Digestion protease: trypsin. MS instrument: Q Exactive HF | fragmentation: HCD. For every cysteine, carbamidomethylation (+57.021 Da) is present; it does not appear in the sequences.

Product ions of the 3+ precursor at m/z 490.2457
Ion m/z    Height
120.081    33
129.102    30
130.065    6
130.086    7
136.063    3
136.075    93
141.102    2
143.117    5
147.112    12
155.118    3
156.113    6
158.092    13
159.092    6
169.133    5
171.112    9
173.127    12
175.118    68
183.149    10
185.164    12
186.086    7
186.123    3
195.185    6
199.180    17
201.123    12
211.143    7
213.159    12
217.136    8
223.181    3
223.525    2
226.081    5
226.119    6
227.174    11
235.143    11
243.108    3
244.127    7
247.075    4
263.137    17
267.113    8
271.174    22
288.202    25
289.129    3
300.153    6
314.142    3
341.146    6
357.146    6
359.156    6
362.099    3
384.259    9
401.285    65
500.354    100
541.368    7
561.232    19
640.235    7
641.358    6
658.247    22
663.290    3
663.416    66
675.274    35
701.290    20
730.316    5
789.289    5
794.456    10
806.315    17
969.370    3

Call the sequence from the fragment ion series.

Neutral precursor mass: 1467.715 Da, from m/z 490.2457 at charge 3+.

y ladder as read from the C-terminus, with water plus a proton (19.018) as the base:
y1 175.118: +156.100 = R
y2 288.202: +113.084 = L/I
y3 401.285: +113.083 = L/I
y4 500.354: +99.069 = V
y5 663.416: +163.062 = Y
y6 794.456: +131.040 = M
Step from the last y ion to MH+: 674.27 = a gap that this step does not resolve

b series read N-terminus first; origin at a proton (1.007):
b2 244.127: +243.120 = a gap, perhaps D + K, or G + W, or R + S
b3 359.156: +115.029 = D
b5 561.232: +202.076 = a gap, perhaps A + M, or D + S, or T + T
b6 675.274: +114.042 = N
b7 806.315: +131.041 = M
b8 969.370: +163.055 = Y

Together the steps give <gap 243.120>D<gap 202.076>NMYVLLR, with each open stretch written as its mass. Each L may be isoleucine.

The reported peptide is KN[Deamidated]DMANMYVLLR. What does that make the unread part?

The gap of 243.120 is KN[Deamidated], calculated 243.122.
The gap of 202.076 is MA, calculated 202.078.
Calculated mass 1467.721 Da; observed 1467.715 Da.

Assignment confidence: almost certain
Annotation:
175.12	y(1)
288.20	y(2)
401.29	y(3)
500.35	y(4)
663.42	y(5)
794.46	y(6)
244.13	b(2)
359.16	b(3)
561.23	b(5)
675.27	b(6)
806.32	b(7)
969.37	b(8)
158.09	y(1)-NH3
271.17	y(2)-NH3
384.26	y(3)-NH3
226.12	b(2)-H2O
341.15	b(3)-H2O
658.25	b(6)-NH3
789.29	b(7)-NH3
185.16	VL-CO internal
186.09	AN internal
199.18	LL-CO internal
213.16	VL internal
227.17	LL internal
235.14	YV-CO internal
247.08	DM internal
263.14	YV internal
362.10	N[Deamidated]DM internal
136.08	imm Y